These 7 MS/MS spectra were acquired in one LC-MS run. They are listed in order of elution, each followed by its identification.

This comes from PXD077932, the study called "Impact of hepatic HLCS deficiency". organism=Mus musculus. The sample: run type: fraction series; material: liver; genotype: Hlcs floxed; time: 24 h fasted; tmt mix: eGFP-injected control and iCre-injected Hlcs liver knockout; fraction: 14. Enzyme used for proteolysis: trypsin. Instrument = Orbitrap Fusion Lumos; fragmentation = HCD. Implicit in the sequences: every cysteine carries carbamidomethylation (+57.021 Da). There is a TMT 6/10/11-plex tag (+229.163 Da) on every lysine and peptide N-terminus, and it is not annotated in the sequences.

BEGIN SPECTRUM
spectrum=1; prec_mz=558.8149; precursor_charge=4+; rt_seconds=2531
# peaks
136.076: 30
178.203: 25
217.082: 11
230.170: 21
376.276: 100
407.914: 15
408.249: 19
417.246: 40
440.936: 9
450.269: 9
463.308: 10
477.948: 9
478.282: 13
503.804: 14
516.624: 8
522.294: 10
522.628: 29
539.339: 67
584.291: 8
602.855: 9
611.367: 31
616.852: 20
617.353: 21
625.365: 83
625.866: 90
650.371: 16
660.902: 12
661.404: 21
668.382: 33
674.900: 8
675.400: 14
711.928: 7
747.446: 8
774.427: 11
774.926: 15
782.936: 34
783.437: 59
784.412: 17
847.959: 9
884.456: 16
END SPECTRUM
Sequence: RSPSRPLPEVTDEYK
Probability: 0.90
Fragment annotation:
mz,ion
136.076,imm Y
217.082,internal-TD
230.170,intact tag
376.276,y1+
417.246,b9+++
450.269,b10+++
503.804,b7-NH3++
522.294,b12+++
539.339,y2+
616.852,b9-NH3++
617.353,b9-NH3++ isotope
625.365,b9++
625.866,b9++ isotope
650.371,y3-H2O+
668.382,y3+
674.900,b10++
675.400,b10++ isotope
774.427,b12-NH3++
774.926,b12-NH3++ isotope
782.936,b12++
783.437,b12++ isotope
884.456,y5+

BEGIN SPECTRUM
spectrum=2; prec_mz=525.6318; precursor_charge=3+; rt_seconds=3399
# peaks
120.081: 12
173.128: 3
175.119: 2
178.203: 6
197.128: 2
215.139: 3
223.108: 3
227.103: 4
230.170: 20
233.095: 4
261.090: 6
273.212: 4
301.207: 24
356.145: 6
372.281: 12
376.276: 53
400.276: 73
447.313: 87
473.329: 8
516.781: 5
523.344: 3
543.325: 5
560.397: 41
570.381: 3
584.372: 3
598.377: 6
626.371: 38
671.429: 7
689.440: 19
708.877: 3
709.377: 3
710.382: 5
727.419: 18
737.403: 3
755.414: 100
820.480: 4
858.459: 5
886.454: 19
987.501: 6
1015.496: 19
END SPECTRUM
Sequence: AVPEEMELAK
Probability: 0.99
Fragment annotation:
mz,ion
197.128,internal-VP
227.103,internal-PE
230.170,intact tag
233.095,internal-EM-CO
261.090,internal-EM
273.212,a1+
301.207,b1+
356.145,internal-PEE
372.281,a2+
376.276,y1+
400.276,b2+
447.313,y2+
560.397,y3+
598.377,a4+
626.371,b4+
671.429,y4-H2O+
689.440,y4+
727.419,a5+
737.403,b5-H2O+
755.414,b5+
820.480,y5+
858.459,a6+
886.454,b6+
987.501,a7+
1015.496,b7+

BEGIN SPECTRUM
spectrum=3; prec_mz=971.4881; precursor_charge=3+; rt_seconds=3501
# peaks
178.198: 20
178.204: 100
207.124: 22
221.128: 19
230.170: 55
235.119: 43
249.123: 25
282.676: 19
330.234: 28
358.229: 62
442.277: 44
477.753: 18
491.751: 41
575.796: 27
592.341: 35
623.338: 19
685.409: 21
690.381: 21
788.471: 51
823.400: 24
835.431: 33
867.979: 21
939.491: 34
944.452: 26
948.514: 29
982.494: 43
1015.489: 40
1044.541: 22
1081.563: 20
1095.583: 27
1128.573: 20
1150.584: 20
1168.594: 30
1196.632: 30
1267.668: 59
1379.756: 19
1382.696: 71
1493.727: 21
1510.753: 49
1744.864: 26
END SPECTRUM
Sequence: QPHFGGEVSPHQDATFLYTEPLGR
Probability: 0.99
Fragment annotation:
mz,ion
207.124,internal-PH-CO
221.128,internal-TF-CO
230.170,intact tag
235.119,internal-PH
249.123,internal-TF
330.234,a1+
358.229,b1+
442.277,y4+
491.751,b7++
575.796,b9-H2O++
592.341,b3+
823.400,b13++
835.431,y7+
948.514,y8+
982.494,b7+
1081.563,b8+
1095.583,y9+
1150.584,b9-H2O+
1168.594,b9+
1196.632,y10+
1267.668,y11+
1382.696,y12+
1493.727,y13-NH3+
1510.753,y13+
1744.864,y15+

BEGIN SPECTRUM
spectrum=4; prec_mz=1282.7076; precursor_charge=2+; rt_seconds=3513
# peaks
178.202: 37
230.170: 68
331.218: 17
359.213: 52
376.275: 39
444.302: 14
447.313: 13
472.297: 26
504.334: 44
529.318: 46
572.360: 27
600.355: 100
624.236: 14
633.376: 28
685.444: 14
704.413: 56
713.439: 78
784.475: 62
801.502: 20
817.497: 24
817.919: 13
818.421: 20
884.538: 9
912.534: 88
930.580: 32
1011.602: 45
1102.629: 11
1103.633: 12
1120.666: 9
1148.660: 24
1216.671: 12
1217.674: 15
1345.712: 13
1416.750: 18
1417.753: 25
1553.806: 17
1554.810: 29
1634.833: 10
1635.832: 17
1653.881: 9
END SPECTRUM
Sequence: EIGAIAQVHAENGDLIAEGAK
Probability: 0.99
Fragment annotation:
mz,ion
230.170,intact tag
331.218,a1+
359.213,b1+
376.275,y1+
444.302,a2+
447.313,y2+
472.297,b2+
504.334,y3+
529.318,b3+
572.360,a4+
600.355,b4+
633.376,y4+
685.444,a5+
704.413,y5+
713.439,b5+
784.475,b6+
817.497,y6+
817.919,b14++
818.421,b14++ isotope
884.538,a7+
912.534,b7+
930.580,y7+
1011.602,b8+
1102.629,y9+
1103.633,y9+ isotope
1120.666,a9+
1148.660,b9+
1216.671,y10+
1217.674,y10+ isotope
1345.712,y11+
1416.750,y12+
1417.753,y12+ isotope
1553.806,y13+
1554.810,y13+ isotope
1634.833,b14+
1635.832,b14+ isotope

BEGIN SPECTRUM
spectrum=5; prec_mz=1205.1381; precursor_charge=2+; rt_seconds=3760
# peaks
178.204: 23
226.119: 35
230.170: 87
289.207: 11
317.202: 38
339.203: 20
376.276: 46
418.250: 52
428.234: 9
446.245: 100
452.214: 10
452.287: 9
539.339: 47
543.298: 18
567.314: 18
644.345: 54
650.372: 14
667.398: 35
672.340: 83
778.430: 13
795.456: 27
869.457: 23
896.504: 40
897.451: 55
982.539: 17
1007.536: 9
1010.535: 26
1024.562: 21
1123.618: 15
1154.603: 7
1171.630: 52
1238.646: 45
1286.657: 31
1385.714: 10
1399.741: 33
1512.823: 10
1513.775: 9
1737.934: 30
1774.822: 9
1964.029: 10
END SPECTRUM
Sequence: SEPEPQILDFQTQQYK
Probability: 0.99
Fragment annotation:
mz,ion
226.119,internal-PQ
230.170,intact tag
289.207,a1+
317.202,b1+
339.203,internal-PQI
376.276,y1+
418.250,a2+
428.234,b2-H2O+
446.245,b2+
452.214,internal-PEPQ
452.287,internal-PQIL
539.339,y2+
543.298,b3+
567.314,internal-PQILD
644.345,a4+
650.372,y3-NH3+
667.398,y3+
672.340,b4+
778.430,y4-NH3+
795.456,y4+
869.457,a6+
896.504,y5+
897.451,b6+
982.539,a7+
1007.536,y6-NH3+
1010.535,b7+
1024.562,y6+
1123.618,b8+
1154.603,y7-NH3+
1171.630,y7+
1238.646,b9+
1286.657,y8+
1385.714,b10+
1399.741,y9+
1512.823,y10+
1513.775,b11+
1737.934,y12+
1964.029,y14+

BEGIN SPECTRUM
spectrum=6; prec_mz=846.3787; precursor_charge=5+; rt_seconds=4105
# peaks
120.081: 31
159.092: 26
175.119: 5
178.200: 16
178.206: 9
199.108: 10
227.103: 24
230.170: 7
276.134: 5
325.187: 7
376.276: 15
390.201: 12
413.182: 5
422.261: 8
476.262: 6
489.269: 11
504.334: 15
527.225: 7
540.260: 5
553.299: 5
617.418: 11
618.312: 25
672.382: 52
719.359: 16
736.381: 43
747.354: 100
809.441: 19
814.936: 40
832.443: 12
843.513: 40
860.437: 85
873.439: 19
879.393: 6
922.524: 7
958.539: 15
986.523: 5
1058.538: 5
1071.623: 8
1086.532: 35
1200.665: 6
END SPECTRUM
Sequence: CVEELPEWNFDGSSTFQSEGSNSDM(ox)YLHPVAM(ox)FR
Probability: 0.90
Fragment annotation:
mz,ion
120.081,imm F
159.092,imm W
175.119,y1+
199.108,internal-PE-CO
227.103,internal-PE
230.170,intact tag
276.134,internal-FQ
390.201,b1+
413.182,internal-PEW
476.262,y4-CH4SO+
489.269,b2+
527.225,internal-PEWN
540.260,y4+
618.312,b3+
672.382,y6-CH4SO+
719.359,y6-NH3+
736.381,y6+
747.354,b4+
809.441,y7-CH4SO+
832.443,a5+
860.437,b5+
873.439,y7+
922.524,y8-CH4SO+
986.523,y8+
1058.538,a7+
1086.532,b7+

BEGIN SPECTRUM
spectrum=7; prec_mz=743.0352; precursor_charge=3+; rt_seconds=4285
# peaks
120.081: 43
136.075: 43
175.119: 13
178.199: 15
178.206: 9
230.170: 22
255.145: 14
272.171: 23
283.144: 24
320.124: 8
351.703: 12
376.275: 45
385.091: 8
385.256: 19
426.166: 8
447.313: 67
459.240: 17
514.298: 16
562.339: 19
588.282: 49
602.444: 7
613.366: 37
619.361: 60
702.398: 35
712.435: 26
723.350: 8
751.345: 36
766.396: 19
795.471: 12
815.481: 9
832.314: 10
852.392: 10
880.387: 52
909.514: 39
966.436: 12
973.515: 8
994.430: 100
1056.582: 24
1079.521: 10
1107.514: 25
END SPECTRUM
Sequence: NDEYENLFNM(ox)VVEIPR
Probability: 0.99
Fragment annotation:
mz,ion
120.081,imm F
136.075,imm Y
175.119,y1+
230.170,intact tag
255.145,y2-NH3+
272.171,y2+
385.256,y3+
459.240,b2+
514.298,y4+
588.282,b3+
613.366,y5+
712.435,y6+
723.350,a4+
751.345,b4+
795.471,y7-CH4SO+
852.392,a5+
880.387,b5+
909.514,y8-CH4SO+
966.436,a6+
973.515,y8+
994.430,b6+
1056.582,y9-CH4SO+
1079.521,a7+
1107.514,b7+